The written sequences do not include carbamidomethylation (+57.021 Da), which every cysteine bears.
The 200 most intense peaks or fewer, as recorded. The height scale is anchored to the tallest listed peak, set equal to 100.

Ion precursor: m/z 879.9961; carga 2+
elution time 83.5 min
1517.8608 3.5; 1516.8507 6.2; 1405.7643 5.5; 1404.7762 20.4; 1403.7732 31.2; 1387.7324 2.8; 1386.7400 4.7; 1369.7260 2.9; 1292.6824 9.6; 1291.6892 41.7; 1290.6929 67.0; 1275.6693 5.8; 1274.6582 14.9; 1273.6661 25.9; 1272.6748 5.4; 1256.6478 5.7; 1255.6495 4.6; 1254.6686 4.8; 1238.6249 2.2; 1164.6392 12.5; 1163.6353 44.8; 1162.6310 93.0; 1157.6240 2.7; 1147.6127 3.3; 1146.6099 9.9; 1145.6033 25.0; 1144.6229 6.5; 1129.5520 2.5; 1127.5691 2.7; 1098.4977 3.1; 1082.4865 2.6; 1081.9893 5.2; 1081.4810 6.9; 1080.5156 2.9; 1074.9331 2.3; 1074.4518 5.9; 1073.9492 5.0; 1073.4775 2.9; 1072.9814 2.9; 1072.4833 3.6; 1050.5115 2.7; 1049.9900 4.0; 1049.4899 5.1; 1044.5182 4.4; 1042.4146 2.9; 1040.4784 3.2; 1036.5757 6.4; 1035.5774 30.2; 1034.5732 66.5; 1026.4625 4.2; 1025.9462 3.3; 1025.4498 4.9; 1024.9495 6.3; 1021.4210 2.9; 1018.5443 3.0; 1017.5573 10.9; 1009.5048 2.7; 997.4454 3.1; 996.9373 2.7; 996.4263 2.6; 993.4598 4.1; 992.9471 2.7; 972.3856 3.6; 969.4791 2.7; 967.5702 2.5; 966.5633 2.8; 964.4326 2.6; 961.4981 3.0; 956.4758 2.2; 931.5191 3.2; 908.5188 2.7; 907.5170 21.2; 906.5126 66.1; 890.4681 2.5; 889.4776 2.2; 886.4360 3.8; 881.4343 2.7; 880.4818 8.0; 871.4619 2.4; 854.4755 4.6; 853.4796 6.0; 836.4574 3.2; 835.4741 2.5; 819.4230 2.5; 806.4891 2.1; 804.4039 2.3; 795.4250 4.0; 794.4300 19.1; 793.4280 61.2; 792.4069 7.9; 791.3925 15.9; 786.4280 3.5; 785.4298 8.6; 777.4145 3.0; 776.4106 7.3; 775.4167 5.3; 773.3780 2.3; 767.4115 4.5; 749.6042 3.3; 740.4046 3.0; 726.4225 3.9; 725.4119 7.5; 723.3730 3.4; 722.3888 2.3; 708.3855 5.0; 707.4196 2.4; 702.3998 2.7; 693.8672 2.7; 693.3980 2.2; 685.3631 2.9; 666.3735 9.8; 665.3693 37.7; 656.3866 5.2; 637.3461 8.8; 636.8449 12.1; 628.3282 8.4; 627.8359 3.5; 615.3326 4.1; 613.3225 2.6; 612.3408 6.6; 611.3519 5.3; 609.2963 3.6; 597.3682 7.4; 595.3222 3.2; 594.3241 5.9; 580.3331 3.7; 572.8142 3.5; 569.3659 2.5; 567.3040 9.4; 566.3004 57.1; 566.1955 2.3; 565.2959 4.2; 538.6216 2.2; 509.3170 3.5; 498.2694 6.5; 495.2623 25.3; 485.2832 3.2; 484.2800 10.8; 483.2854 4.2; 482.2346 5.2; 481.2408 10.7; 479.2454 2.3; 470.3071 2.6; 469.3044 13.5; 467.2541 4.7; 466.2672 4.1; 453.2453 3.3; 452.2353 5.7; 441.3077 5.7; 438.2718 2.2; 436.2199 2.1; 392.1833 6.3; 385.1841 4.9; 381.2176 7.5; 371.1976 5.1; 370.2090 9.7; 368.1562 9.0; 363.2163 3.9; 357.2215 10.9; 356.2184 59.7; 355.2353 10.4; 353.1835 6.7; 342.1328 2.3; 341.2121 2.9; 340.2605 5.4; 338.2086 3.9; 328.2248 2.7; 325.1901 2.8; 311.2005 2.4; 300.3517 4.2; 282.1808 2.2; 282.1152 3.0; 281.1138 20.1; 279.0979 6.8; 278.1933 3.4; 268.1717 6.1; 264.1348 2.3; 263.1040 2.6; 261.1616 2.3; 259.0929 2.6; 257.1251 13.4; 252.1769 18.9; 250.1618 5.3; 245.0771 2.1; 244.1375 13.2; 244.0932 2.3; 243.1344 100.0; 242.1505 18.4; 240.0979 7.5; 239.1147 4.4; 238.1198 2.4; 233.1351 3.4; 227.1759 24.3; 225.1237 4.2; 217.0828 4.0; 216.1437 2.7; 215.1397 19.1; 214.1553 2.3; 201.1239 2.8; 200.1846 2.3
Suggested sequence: LEILQQQLQVANEAR(+6.02) (confidence 99%)
Mods: a heavy SILAC label on R15
Explained intensity: 69%
Bonds covered: 12 of 14
Neutral mass: 1757.978 Da
Order not shown by the fragments: L1-E2, A14-R15
Peak annotations: 252.1769 (y2), 381.2176 (y3), 495.2623 (y4), 566.3004 (y5), 665.3693 (y6), 793.4280 (y7), 906.5126 (y8), 1034.5732 (y9), 1162.6310 (y10), 1290.6929 (y11), 1403.7732 (y12), 1516.8507 (y13), 243.1344 (b2), 356.2184 (b3), 469.3044 (b4), 597.3682 (b5), 853.4796 (b7), 966.5633 (b8), 775.4167 (y7-18), 889.4776 (y8-17), 1144.6229 (y10-18), 1145.6033 (y10-17), 572.8142 (y10-18^2+), 1272.6748 (y11-18), 1273.6661 (y11-17), 636.8449 (y11-18^2+), 1386.7400 (y12-17), 225.1237 (b2-18), 338.2086 (b3-18), 580.3331 (b5-17), 835.4741 (b7-18), 836.4574 (b7-17), 215.1397 (a2), 328.2248 (a3), 441.3077 (a4), 569.3659 (a5), 214.1553 (int(LQ-28)), 227.1759 (int(IL)), 242.1505 (int(LQ)), 244.0932 (int(NE)), 257.1251 (int(QQ)), 355.2353 (int(ILQ)), 370.2090 (int(LQQ)), 385.1841 (int(QQQ)), 484.2800 (int(EILQ)), 498.2694 (int(LQQQ)), 216.1437 (a2 13C), 244.1375 (b2 13C), 357.2215 (b3 13C), 470.3071 (b4 13C), 485.2832 (int(EILQ) 13C), 567.3040 (y5 13C), 637.3461 (y11-18^2+ 13C), 666.3735 (y6 13C), 794.4300 (y7 13C), 854.4755 (b7 13C), 907.5170 (y8 13C), 908.5188 (y8 13C2), 967.5702 (b8 13C), 1035.5774 (y9 13C), 1036.5757 (y9 13C2), 1146.6099 (y10-17 13C), 1147.6127 (y10-17 13C2), 1163.6353 (y10 13C), 1164.6392 (y10 13C2), 1291.6892 (y11 13C), 1292.6824 (y11 13C2), 1387.7324 (y12-17 13C), 1404.7762 (y12 13C), 1517.8608 (y13 13C)

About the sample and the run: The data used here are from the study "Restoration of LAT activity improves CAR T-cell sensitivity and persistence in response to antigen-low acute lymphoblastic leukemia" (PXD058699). Sample species: Homo sapiens. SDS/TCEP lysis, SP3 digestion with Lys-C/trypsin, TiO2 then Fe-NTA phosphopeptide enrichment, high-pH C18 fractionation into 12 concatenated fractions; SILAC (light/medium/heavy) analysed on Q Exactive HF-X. Experimental condition: strain: Jurkat (CD22BBz CAR clone) co-incubated with NALM6; material: cells; time: 15 min co-incubation; extract: phosphopeptides (TiO2 and Fe-NTA enrichment); fraction: high pH fraction 11. Peptides were generated by digestion with trypsin. Instrument: Q Exactive HF-X (fragmentation by HCD).